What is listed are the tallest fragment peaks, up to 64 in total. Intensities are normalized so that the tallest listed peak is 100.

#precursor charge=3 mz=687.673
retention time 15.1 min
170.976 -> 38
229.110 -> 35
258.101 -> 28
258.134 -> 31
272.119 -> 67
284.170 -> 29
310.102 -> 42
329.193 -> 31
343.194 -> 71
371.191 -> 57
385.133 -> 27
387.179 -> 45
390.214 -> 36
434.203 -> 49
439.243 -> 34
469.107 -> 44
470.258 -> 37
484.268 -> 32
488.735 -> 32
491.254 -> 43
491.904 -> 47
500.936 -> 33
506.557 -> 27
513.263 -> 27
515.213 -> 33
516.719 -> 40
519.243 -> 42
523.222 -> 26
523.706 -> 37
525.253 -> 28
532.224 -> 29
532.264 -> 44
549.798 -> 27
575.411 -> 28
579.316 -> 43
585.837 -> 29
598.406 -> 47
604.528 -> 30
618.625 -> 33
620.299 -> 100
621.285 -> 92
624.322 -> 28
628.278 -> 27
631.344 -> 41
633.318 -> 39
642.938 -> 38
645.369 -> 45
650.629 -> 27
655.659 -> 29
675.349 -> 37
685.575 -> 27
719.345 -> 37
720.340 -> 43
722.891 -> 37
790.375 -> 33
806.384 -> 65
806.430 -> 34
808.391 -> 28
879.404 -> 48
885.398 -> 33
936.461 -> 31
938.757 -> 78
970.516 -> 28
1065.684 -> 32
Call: VDGVIQDTGIQESVTEQDK
Match probability: 90%
Modifications: none
Formula: C85H141N23O36
Monoisotopic mass: 2059.9910 Da
Explained intensity: 19%
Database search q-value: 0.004
Peak labels: 519.243 [y4], 620.299 [y5], 719.345 [y6], 806.384 [y7], 272.119 [b3], 371.191 [b4], 484.268 [b5], 343.194 [a4]

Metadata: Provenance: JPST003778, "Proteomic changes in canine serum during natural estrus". Conditions of this sample: organism: Canis lupus familiaris; material: serum. Proteolytic enzyme: trypsin.